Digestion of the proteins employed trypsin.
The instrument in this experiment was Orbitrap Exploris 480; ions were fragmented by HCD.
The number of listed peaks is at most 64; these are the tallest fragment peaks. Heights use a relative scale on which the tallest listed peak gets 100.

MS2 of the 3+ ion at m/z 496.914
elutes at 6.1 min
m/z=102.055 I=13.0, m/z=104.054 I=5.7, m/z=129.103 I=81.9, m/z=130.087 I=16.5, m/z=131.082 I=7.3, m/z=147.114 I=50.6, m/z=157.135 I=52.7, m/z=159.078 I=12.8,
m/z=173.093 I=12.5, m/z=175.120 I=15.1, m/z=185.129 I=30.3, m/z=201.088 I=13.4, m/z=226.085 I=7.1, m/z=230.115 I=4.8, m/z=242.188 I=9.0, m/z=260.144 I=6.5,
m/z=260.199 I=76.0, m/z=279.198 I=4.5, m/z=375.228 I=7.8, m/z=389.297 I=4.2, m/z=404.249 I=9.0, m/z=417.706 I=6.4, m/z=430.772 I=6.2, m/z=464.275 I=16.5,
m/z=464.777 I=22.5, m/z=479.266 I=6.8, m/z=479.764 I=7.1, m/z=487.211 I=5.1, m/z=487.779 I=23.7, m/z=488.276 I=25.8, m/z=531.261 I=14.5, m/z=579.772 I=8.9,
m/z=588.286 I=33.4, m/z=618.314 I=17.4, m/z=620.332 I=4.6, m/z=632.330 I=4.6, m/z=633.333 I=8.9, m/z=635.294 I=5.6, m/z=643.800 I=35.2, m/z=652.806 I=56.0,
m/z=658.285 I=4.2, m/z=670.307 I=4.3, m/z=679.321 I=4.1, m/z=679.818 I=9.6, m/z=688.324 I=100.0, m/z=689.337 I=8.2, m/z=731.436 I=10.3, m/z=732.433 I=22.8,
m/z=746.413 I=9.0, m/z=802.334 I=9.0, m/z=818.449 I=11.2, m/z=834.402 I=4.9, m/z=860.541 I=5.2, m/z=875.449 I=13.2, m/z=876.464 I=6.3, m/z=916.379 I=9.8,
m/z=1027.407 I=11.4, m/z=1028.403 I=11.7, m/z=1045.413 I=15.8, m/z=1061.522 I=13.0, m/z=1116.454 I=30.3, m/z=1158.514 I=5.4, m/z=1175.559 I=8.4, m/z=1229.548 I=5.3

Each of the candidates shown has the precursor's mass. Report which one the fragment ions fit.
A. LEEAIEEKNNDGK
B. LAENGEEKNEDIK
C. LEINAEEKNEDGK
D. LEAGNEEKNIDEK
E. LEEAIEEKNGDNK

Option B: LAENGEEKNEDIK.

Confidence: very strong
Fragment assignments:
102.055	imm E
129.103	y1-H2O
130.087	y1-NH3
147.114	y1
157.135	a2
173.093	internal AE-CO
185.129	b2
201.088	internal AE
242.188	y2-H2O
260.199	y2
375.228	y3
531.261	y9++
579.772	y10-NH3++
588.286	y10++
618.314	y5
643.800	y11-H2O++
652.806	y11++
679.321	y12-H2O++
679.818	y12-NH3++
688.324	y12++
746.413	y6
875.449	y7
1061.522	y9
1175.559	y10
1229.548	b11